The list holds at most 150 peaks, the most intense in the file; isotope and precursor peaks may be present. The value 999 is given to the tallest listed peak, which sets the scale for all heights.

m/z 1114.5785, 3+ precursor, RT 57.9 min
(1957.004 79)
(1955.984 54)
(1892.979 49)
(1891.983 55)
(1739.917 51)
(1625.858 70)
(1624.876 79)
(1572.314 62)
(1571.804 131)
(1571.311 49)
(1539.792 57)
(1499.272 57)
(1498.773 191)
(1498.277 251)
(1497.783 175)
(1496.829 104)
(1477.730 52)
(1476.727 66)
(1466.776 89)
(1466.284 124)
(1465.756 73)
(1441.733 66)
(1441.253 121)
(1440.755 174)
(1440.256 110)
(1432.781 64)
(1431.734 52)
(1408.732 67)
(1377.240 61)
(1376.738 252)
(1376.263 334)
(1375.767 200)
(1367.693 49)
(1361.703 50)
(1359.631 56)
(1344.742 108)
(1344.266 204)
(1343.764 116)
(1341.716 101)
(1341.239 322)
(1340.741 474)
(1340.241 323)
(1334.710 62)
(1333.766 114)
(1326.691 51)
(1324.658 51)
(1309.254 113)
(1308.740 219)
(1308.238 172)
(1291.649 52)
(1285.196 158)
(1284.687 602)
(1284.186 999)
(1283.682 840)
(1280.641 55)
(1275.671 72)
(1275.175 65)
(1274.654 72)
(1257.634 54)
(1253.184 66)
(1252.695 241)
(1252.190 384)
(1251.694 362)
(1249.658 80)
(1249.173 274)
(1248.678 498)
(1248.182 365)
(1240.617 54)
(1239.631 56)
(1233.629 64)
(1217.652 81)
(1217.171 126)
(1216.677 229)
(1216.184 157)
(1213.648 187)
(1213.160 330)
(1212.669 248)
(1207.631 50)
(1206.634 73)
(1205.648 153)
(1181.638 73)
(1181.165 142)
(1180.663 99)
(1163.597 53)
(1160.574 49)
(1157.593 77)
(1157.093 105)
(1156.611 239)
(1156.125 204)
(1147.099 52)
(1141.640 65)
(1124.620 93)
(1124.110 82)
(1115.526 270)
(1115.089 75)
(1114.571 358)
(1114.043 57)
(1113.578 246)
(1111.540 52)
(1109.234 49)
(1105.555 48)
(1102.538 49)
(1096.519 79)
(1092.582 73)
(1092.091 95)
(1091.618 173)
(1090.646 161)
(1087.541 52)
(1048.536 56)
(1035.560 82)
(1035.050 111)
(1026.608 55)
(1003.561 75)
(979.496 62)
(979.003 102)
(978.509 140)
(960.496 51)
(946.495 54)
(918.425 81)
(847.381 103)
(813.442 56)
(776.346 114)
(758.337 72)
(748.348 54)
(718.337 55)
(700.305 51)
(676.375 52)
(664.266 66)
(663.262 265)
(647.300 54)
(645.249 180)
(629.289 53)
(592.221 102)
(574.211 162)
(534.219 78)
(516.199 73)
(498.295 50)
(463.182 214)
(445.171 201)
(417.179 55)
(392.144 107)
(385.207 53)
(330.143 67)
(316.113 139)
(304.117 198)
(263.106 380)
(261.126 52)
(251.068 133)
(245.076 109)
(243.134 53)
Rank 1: EAFDEAIAALELLSEDKYKDSTLIM[Oxidation]QLLR (confidence 99%)
PTMs: oxidation on M25; Elemental formula: C148H241N35O50S; Calculated mass: 3340.7112 Da; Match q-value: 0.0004; Measured neutral mass: 3340.714 Da; Order not fixed by the main ion series: E1-A2, E11-L12, S14-E15, D16-K17, S21-I24, M25-R29
Peak labels: {"243.134": "LE internal", "245.076": "DE internal", "261.126": "IM[Oxidation] internal", "304.117": "DST internal", "316.113": "DEA internal", "330.143": "b3-18", "385.207": "EAIA internal", "392.144": "FDE internal", "445.171": "b4-18", "463.182": "b4", "574.211": "b5-18", "592.221": "b5", "645.249": "b6-18", "663.262": "b6", "664.266": "b6 iso1", "676.375": "y5", "748.348": "a7", "758.337": "b7-18", "776.346": "b7", "847.381": "b8", "918.425": "b9", "978.509": "y16^2", "979.003": "y16^2 iso1", "979.496": "y16^2 iso2", "1035.050": "y17^2", "1035.560": "y17^2 iso1", "1090.646": "y9", "1114.571": "parent^3", "1124.110": "y19-64^2", "1124.620": "y19-64^2 iso1", "1147.099": "y19-18^2", "1156.125": "y19^2", "1180.663": "y20-64^2", "1181.165": "y20-64^2 iso1", "1205.648": "y10", "1212.669": "y20^2", "1216.184": "y21-64^2", "1216.677": "y21-64^2 iso1", "1217.171": "y21-64^2 iso2", "1248.182": "y21^2", "1248.678": "y21^2 iso1", "1249.173": "y21^2 iso2", "1251.694": "y22-64^2", "1252.190": "y22-64^2 iso1", "1252.695": "y22-64^2 iso2", "1275.175": "y22-17^2", "1275.671": "y22-17^2 iso1", "1283.682": "y22^2", "1284.186": "y22^2 iso1", "1284.687": "y22^2 iso2", "1285.196": "y22^2 iso3", "1308.238": "y23-64^2", "1308.740": "y23-64^2 iso1", "1324.658": "b24-18^2", "1333.766": "y11", "1340.241": "y23^2", "1340.741": "y23^2 iso1", "1341.239": "y23^2 iso2", "1375.767": "y24^2", "1376.263": "y24^2 iso1", "1431.734": "y25-17^2", "1440.256": "y25^2", "1440.755": "y25^2 iso1", "1441.253": "y25^2 iso2", "1496.829": "y12", "1497.783": "y26^2", "1498.277": "y26^2 iso1", "1498.773": "y26^2 iso2", "1499.272": "y26^2 iso3", "1571.311": "y27^2", "1571.804": "y27^2 iso1", "1572.314": "y27^2 iso2", "1739.917": "y14", "1955.984": "y16"}

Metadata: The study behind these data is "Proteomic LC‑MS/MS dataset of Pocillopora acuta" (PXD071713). Sample species: Pocillopora acuta. The sample: material: whole larvae (pool of 10); time: planula larva. Proteins were digested with trypsin. Instrument used: Q Exactive HF. Fragmentation used: HCD.